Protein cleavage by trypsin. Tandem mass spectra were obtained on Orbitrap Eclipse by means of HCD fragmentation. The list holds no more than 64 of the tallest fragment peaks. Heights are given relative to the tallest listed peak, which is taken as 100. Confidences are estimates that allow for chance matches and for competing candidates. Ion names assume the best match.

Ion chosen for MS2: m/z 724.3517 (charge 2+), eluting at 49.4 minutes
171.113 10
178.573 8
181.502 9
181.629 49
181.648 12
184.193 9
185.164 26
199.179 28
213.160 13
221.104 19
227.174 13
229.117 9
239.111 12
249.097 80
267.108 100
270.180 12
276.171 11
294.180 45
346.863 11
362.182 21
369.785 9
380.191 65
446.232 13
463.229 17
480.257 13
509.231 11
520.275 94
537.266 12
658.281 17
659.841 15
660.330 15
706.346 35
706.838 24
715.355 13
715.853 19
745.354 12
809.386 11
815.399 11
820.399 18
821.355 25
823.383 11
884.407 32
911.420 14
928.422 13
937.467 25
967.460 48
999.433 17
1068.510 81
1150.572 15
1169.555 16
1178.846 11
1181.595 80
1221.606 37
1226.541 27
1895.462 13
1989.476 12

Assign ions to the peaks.
294.180 is y2 +FK, 520.275 is y4 +PE, 706.346 is y5 +W, 820.399 is y6 +N, 967.460 is y7 +F, 1068.510 is y8 +T, 1181.595 is y9 +L, 267.108 is b2 +EH, 380.191 is b3 +L, 928.422 is b7, 276.171 is y2-H2O, 249.097 is b2-H2O, 362.182 is b3-H2O, 463.229 is b4-H2O, 239.111 is a2, 715.355 is parent-H2O^2, 715.853 is parent-H2O^2 13C

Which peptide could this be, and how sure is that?
- EHLTFNWPEFK (prob. 0.99)

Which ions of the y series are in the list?
y2, y4, y5, y6, y7, y8 and y9.